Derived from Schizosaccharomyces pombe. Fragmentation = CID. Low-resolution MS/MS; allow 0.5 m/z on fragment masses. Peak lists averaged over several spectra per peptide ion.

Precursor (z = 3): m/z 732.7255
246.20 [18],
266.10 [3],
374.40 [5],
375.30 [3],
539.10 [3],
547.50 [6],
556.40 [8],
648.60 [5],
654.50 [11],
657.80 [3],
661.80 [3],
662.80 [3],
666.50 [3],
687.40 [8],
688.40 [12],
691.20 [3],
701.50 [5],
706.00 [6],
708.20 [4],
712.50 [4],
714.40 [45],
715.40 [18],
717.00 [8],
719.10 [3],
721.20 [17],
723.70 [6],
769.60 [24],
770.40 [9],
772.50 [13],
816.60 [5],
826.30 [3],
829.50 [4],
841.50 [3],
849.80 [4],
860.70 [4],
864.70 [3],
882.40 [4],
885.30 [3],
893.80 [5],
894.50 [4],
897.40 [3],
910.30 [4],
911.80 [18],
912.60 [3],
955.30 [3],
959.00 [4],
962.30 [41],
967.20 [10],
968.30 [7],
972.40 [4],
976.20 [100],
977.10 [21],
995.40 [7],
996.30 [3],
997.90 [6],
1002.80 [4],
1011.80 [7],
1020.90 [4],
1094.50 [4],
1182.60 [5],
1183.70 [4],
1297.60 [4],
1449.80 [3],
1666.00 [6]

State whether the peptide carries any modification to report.
No modification to report.

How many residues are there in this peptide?
It has 19 residues.

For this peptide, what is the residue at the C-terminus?
R, arginine.

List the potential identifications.
GPVREDDILVLLESEREAR 99%

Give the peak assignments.
246.20 -> y2, 374.40 -> y6^2+, 714.40 -> y12^2+, 829.50 -> y14^2+, 654.50 -> b6, 882.40 -> b8, 1094.50 -> b10, 1449.80 -> b13, 1666.00 -> b15, 911.80 -> b16^2+, 976.20 -> b17^2+, 1011.80 -> b18^2+, 967.20 -> b17-18^2+